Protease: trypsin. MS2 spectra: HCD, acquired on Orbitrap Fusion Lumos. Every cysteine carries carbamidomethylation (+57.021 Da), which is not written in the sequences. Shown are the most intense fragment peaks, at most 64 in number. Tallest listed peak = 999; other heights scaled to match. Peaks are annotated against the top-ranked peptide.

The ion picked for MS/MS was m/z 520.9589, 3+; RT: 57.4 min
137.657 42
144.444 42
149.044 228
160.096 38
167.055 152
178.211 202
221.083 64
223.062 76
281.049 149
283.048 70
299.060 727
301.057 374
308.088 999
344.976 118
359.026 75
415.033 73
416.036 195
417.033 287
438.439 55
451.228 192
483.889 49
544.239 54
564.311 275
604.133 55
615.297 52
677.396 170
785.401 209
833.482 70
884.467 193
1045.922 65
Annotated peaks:
451.228: y3
564.311: y4
677.396: y5
833.482: y7
615.297: b5
785.401: b7
884.467: b8
Assignment: KLEDELGVLIFER (confidence 99%)
Elemental formula: C71H117N17O22
Mass error: -0.7 ppm
Explained intensity: 22%
Bonds covered: 6 of 12
Neutral mass: 1559.855 Da